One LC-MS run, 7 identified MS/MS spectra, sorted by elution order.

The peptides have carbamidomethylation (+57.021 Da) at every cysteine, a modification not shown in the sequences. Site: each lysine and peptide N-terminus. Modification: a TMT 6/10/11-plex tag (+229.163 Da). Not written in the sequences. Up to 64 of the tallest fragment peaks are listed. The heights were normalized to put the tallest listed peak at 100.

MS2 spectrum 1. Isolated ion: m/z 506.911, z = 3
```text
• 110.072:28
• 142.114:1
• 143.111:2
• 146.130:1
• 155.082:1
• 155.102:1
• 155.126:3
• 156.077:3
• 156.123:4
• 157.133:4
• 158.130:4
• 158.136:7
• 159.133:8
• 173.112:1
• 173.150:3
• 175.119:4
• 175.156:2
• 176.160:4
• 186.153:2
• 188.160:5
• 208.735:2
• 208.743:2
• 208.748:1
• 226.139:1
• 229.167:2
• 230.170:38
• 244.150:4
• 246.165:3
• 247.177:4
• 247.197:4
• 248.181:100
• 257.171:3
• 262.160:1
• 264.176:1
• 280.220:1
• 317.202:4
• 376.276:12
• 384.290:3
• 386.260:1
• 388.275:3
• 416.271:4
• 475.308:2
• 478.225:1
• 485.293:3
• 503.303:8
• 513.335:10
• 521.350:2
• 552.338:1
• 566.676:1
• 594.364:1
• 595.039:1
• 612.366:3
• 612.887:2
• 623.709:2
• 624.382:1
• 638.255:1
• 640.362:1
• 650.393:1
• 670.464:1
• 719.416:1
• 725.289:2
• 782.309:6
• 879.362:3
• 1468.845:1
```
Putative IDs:
- SVSHPGSCSSER, 99%
Interpreted peaks: 110.072 (imm H) | 175.119 (y1) | 230.170 (whole tag) | 317.202 (b1) | 388.275 (a2) | 416.271 (b2) | 475.308 (a3) | 478.225 (y4) | 485.293 (b3-H2O) | 503.303 (b3) | 612.366 (a4) | 638.255 (y5) | 640.362 (b4) | 725.289 (y6) | 782.309 (y7) | 879.362 (y8)

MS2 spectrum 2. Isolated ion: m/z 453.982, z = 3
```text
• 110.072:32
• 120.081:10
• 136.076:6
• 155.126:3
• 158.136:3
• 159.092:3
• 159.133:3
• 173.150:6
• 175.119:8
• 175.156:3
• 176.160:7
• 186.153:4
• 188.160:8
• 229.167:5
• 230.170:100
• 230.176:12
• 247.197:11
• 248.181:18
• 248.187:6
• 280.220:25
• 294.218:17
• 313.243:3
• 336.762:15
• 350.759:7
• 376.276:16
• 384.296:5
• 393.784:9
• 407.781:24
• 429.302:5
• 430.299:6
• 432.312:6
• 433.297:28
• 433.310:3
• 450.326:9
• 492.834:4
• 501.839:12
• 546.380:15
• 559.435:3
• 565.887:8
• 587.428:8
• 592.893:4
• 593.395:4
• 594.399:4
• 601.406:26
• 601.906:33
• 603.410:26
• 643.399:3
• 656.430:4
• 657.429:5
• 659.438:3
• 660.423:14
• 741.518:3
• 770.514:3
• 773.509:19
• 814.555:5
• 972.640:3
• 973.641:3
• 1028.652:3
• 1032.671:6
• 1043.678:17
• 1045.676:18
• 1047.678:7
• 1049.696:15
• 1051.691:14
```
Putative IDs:
- VAGKLGK, 85%
- something else, 15%
Interpreted peaks: 230.170 (whole tag) | 376.276 (y1) | 407.781 (b4^2) | 429.302 (a3) | 433.297 (y2) | 492.834 (b6^2) | 546.380 (y3) | 814.555 (b4)

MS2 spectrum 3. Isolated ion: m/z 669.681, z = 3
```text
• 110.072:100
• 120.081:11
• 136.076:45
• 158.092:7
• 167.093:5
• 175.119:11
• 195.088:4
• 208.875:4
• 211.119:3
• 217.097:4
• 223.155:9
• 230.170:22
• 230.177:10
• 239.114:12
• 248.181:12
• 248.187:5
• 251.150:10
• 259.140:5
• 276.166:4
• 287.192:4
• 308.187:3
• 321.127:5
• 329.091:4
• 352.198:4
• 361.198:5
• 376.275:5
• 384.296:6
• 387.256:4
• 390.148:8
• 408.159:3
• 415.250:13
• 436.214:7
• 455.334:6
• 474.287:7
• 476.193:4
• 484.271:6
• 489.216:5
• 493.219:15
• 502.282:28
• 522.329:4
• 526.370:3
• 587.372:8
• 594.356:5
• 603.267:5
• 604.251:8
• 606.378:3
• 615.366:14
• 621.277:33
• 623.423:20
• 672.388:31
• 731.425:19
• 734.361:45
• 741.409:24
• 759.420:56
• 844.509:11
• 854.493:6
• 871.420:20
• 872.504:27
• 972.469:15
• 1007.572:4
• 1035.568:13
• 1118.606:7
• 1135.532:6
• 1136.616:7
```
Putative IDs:
- GQSLGSLYTHLQGCTR, 99%
Interpreted peaks: 110.072 (imm H) | 136.076 (imm Y) | 158.092 (y1-NH3) | 175.119 (y1) | 211.119 (int TH-CO) | 223.155 (int HL-CO) | 230.170 (whole tag) | 239.114 (int TH) | 251.150 (int HL) | 259.140 (y2-NH3) | 276.166 (y2) | 287.192 (b1) | 352.198 (int THL) | 387.256 (a2) | 415.250 (b2) | 436.214 (y7^2) | 474.287 (a3) | 476.193 (y4-NH3) | 484.271 (b3-H2O) | 493.219 (y4) | 502.282 (b3) | 587.372 (a4) | 603.267 (y5-H2O) | 604.251 (y5-NH3) | 615.366 (b4) | 621.277 (y5) | 672.388 (b5) | 731.425 (a6) | 734.361 (y6) | 741.409 (b6-H2O) | 759.420 (b6) | 844.509 (a7) | 854.493 (b7-H2O) | 871.420 (y7) | 872.504 (b7) | 972.469 (y8) | 1007.572 (a8) | 1035.568 (b8) | 1118.606 (b9-H2O) | 1135.532 (y9) | 1136.616 (b9)

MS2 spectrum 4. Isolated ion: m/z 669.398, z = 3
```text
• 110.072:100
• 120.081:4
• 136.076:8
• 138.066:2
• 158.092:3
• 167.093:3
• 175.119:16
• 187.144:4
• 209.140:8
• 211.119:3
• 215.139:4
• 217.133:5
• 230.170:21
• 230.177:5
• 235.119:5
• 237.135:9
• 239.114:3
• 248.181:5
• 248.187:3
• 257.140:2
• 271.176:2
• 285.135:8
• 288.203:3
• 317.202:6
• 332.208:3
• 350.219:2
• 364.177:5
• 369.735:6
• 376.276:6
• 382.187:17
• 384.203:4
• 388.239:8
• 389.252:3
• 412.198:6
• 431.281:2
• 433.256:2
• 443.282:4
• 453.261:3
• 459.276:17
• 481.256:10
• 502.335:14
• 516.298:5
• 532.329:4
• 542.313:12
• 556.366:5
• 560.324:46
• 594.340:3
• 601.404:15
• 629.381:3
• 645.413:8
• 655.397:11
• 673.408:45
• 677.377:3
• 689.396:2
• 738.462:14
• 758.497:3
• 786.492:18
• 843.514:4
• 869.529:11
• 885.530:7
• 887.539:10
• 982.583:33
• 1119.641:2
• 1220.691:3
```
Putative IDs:
- SAATLITHPFHVITLR, 99%
Interpreted peaks: 110.072 (imm H) | 120.081 (imm F) | 158.092 (y1-NH3) | 175.119 (y1) | 187.144 (int TL-CO) | 209.140 (int HV-CO) | 211.119 (int TH-CO) | 215.139 (int TL) | 230.170 (whole tag) | 235.119 (int HP) | 237.135 (int HV) | 239.114 (int TH) | 257.140 (int FH-CO) | 271.176 (y2-NH3) | 285.135 (int FH) | 288.203 (y2) | 317.202 (b1) | 350.219 (int HVI) | 369.735 (y6^2) | 382.187 (int HPF) | 384.203 (int FHV) | 388.239 (b2) | 389.252 (y3) | 431.281 (a3) | 459.276 (b3) | 481.256 (int PFHV) | 502.335 (y4) | 532.329 (a4) | 542.313 (b4-H2O) | 560.324 (b4) | 594.340 (int PFHVI) | 601.404 (y5) | 645.413 (a5) | 655.397 (b5-H2O) | 673.408 (b5) | 738.462 (y6) | 758.497 (a6) | 786.492 (b6) | 869.529 (b7-H2O) | 885.530 (y7) | 887.539 (b7) | 982.583 (y8) | 1119.641 (y9) | 1220.691 (y10)

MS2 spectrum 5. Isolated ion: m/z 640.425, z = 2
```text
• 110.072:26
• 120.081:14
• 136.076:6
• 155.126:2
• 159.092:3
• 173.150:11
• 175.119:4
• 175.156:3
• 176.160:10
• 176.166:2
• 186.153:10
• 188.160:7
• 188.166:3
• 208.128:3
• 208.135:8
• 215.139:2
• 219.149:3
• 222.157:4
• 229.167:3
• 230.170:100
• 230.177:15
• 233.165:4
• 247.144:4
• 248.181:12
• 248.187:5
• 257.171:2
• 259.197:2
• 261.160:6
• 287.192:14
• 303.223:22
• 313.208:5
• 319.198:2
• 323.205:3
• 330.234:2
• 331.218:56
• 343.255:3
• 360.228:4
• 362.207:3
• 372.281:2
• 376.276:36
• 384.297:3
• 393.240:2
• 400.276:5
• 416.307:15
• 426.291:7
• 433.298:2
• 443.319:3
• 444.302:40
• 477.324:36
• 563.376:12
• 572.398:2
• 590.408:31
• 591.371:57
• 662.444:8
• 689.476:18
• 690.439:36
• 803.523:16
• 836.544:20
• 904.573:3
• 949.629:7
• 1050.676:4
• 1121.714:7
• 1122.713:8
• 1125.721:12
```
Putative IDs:
- TIFVLTK, 99%
Interpreted peaks: 120.081 (imm F) | 215.139 (int LT) | 219.149 (int FV-CO) | 230.170 (whole tag) | 233.165 (int IF-CO) | 247.144 (int FV) | 261.160 (int IF) | 303.223 (a1) | 331.218 (b1) | 360.228 (int IFV) | 376.276 (y1) | 416.307 (a2) | 426.291 (b2-H2O) | 444.302 (b2) | 477.324 (y2) | 563.376 (a3) | 572.398 (y3-H2O) | 590.408 (y3) | 591.371 (b3) | 662.444 (a4) | 689.476 (y4) | 690.439 (b4) | 803.523 (b5) | 836.544 (y5) | 904.573 (b6) | 949.629 (y6)

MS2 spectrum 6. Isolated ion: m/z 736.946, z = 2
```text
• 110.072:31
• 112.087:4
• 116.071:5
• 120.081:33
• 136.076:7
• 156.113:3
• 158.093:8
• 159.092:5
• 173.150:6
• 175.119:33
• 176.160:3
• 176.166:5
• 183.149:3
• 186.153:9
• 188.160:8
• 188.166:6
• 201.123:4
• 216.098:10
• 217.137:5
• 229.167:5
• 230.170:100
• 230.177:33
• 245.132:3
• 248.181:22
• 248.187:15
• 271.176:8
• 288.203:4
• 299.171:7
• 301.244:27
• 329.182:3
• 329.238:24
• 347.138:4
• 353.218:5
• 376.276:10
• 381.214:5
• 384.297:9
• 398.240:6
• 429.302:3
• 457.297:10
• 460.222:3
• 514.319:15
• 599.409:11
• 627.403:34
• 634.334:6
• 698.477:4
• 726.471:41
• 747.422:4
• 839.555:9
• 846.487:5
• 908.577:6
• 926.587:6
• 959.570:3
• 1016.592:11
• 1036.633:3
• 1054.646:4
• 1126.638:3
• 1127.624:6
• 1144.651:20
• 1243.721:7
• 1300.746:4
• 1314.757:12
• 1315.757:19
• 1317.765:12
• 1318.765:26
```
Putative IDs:
- VQGLVISQMLR, 99%
Interpreted peaks: 112.087 (imm R-NH3) | 158.093 (y1-NH3) | 175.119 (y1) | 230.170 (whole tag) | 271.176 (y2-NH3) | 288.203 (y2) | 299.171 (int QGL) | 301.244 (a1) | 329.182 (int ISQ) | 329.238 (b1) | 347.138 (int SQM) | 398.240 (int QGLV) | 429.302 (a2) | 457.297 (b2) | 460.222 (int ISQM) | 514.319 (b3) | 599.409 (a4) | 627.403 (b4) | 634.334 (y5) | 698.477 (a5) | 726.471 (b5) | 747.422 (y6) | 839.555 (b6) | 846.487 (y7) | 908.577 (b7-H2O) | 926.587 (b7) | 959.570 (y8) | 1016.592 (y9) | 1036.633 (b8-H2O) | 1054.646 (b8) | 1126.638 (y10-H2O) | 1127.624 (y10-NH3) | 1144.651 (y10)

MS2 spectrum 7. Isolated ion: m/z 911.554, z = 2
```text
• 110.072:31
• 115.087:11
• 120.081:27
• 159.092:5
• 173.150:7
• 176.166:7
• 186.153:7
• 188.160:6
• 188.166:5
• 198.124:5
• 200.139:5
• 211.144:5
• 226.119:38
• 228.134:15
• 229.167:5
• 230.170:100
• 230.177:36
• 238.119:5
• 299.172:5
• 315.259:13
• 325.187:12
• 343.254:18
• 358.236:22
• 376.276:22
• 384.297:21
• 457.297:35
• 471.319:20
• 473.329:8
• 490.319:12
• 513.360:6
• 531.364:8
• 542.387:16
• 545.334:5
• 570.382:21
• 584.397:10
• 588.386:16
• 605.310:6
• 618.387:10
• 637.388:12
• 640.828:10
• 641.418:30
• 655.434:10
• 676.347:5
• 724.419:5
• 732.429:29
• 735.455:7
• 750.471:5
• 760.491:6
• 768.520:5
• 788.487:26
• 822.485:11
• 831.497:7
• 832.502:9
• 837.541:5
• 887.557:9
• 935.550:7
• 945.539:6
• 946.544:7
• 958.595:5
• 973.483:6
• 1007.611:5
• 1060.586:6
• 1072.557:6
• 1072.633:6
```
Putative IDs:
- LNLAFVANLFNK, 99%
Interpreted peaks: 120.081 (imm F) | 230.170 (whole tag) | 299.172 (int NLA) | 315.259 (a1) | 343.254 (b1) | 376.276 (y1) | 457.297 (b2) | 490.319 (y2) | 542.387 (a3) | 570.382 (b3) | 637.388 (y3) | 641.418 (b4) | 750.471 (y4) | 760.491 (a5) | 788.487 (b5) | 887.557 (b6) | 935.550 (y6) | 958.595 (b7) | 1072.633 (b8)

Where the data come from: Source species: Homo sapiens. Human cells were infected with SARS-CoV-2 and their proteome and translatome were profiled at 2, 6, 10 and 24 hours after infection. Samples were multiplexed with TMT labelling, with a bridge channel of control sample, and the pooled multiplex was fractionated by high-pH reversed-phase chromatography. The sample: run type: fraction series; material: cells; fraction: 8. For digestion, trypsin was used. Fragmentation was carried out by HCD, with Q Exactive HF as the instrument.